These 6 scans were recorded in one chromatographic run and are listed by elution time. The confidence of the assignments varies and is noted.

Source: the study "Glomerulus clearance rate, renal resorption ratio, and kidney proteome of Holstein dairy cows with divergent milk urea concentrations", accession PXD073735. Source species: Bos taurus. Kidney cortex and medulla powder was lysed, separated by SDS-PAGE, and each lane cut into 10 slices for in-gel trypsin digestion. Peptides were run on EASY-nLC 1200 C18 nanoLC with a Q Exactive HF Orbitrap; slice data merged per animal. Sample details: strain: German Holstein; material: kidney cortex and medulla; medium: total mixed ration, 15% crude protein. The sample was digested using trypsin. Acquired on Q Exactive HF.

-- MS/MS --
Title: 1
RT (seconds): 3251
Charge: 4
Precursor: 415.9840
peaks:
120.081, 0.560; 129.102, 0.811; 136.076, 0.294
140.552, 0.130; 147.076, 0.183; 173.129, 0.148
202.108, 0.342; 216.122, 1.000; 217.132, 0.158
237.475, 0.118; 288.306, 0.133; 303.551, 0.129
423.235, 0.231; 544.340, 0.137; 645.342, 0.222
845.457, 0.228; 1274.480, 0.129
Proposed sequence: no peptide assigned

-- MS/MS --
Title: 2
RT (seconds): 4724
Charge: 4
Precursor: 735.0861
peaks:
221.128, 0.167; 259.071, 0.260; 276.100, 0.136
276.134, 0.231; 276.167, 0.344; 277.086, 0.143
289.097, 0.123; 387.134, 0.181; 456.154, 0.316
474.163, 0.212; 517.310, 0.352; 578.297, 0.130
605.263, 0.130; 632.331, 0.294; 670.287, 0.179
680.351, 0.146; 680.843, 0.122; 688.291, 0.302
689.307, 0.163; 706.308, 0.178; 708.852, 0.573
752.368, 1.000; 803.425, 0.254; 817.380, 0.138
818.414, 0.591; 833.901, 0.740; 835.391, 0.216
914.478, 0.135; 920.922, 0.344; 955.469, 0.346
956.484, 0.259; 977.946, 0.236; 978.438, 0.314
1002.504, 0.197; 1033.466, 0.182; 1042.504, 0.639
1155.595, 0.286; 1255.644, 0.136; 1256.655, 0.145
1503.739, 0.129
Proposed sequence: EM[Oxidation]QSLTFQNC[Propionamide]YSGGFLSHWDQLTR at M+2 [fairly confident]
Labelled peaks: 276.167 y2, 517.310 y4, 632.331 y5, 818.414 y6, 955.469 y7, 1042.504 y8, 1155.595 y9, 578.297 y9++, 680.351 y11++, 708.852 y12++, 1503.739 y13, 752.368 y13++, 833.901 y14++, 920.922 y15++, 977.946 y16++, 277.086 b2, 605.263 b5, 706.308 b6, 1033.466 y17-NH3++, 259.071 b2-H2O, 387.134 b3-H2O, 474.163 b4-H2O, 688.291 b6-H2O, 276.100 int. M[Oxidation]Q, 276.134 int. FQ, 289.097 int. NC[Propionamide]

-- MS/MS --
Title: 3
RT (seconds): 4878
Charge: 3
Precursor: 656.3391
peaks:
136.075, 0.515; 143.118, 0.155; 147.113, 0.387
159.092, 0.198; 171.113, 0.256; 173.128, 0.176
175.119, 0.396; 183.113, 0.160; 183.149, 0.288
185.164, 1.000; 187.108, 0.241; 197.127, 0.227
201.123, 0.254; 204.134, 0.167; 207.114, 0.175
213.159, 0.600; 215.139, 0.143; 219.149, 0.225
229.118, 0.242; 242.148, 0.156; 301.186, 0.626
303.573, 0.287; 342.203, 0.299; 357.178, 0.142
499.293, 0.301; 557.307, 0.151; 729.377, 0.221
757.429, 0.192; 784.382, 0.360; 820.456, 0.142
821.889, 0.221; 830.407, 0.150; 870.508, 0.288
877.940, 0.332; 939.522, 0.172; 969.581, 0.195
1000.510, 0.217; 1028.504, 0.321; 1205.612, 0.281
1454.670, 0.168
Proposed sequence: VILGTDYPFPLGELEPGK and a sodium ion in place of a proton (+21.982 Da), position not fixed by the fragments [tentative]
Labelled peaks: 147.113 y1, 204.134 y2, 301.186 y3, 729.377 y7, 939.522 y9, 877.940 y16++, 213.159 b2, 784.382 b7, 1028.504 b9, 187.108 y2-NH3, 185.164 a2, 1000.510 a9, 143.118 int. LG-CO, 171.113 int. LG, 136.075 imm Y

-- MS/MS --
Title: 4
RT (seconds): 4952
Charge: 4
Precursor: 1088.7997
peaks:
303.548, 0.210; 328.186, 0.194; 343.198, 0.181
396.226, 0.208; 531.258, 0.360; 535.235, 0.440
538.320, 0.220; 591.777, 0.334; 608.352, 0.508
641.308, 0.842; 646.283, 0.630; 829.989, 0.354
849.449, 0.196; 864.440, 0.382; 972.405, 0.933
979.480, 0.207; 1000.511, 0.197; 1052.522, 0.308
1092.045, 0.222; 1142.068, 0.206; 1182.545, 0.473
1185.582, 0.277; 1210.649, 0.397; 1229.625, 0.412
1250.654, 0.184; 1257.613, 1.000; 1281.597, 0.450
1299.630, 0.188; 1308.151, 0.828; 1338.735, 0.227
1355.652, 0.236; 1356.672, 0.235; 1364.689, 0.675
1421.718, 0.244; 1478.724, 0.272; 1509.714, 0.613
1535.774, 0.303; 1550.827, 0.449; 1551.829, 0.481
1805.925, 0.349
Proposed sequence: VM[Oxidation]AQYASNITSVLC[Propionamide]QFPSQQIATILDC[Propionamide]HAATLQRKADR at M+2 [doubtful]; or VM[Oxidation]AQYASNITSVLC[Propionamide]QFPSQQIATILDC[Propionamide]HAATLQ[Deamidated]RKADR at M+1 [doubtful]; or VM[Oxidation]AQYASNITSVLC[Propionamide]QFPSQQ[Deamidated]IATILDC[Propionamide]HAATLQRKADR at M+1 [doubtful]; or VM[Oxidation]AQYASNITSVLC[Propionamide]Q[Deamidated]FPSQQIATILDC[Propionamide]HAATLQRKADR at M+1 [doubtful]
Labelled peaks (top candidate): 1478.724 y25++, 1182.545 b11, 1281.597 b12

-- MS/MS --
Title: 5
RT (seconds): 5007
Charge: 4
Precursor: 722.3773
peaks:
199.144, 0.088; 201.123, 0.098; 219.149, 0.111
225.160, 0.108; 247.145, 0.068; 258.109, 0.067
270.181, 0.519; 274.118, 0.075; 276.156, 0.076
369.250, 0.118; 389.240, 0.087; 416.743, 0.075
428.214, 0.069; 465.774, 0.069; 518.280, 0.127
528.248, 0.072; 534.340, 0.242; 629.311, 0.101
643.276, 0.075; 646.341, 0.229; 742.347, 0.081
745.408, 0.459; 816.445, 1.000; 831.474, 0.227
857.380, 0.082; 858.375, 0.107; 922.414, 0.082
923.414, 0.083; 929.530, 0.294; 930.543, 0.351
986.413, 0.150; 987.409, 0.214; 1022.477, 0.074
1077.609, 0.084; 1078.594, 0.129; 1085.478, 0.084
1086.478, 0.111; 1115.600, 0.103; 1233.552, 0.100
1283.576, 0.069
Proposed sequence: AVVVTGFGPFGEHTVNASWIAVQELEK at M+1 [fairly confident]
Labelled peaks: 276.156 y2, 389.240 y3, 518.280 y4, 646.341 y5, 745.408 y6, 816.445 y7, 929.530 y8, 1115.600 y9, 270.181 b3, 369.250 b4, 629.311 y5-NH3, 199.144 int. VV, 201.123 int. VT, 258.109 int. QE, 274.118 int. SW, 428.214 int. AVQE

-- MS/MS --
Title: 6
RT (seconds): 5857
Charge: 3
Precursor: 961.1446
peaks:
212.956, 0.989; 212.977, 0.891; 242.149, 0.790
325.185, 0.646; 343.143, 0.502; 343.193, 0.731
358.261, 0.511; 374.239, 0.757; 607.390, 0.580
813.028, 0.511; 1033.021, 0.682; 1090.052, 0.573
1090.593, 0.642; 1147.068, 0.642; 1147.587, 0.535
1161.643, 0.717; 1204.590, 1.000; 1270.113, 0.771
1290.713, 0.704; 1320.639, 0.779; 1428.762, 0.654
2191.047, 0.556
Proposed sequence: AGLTMN[Deamidated]DIDVFEFHEAFSGQILANLK [leaning]
Labelled peaks: 374.239 y3, 1161.643 y11, 1290.713 y12, 1033.021 y18++, 1147.068 y20++, 1204.590 y21++, 1270.113 y22++, 1320.639 y23++, 242.149 b3, 343.193 b4, 325.185 b4-H2O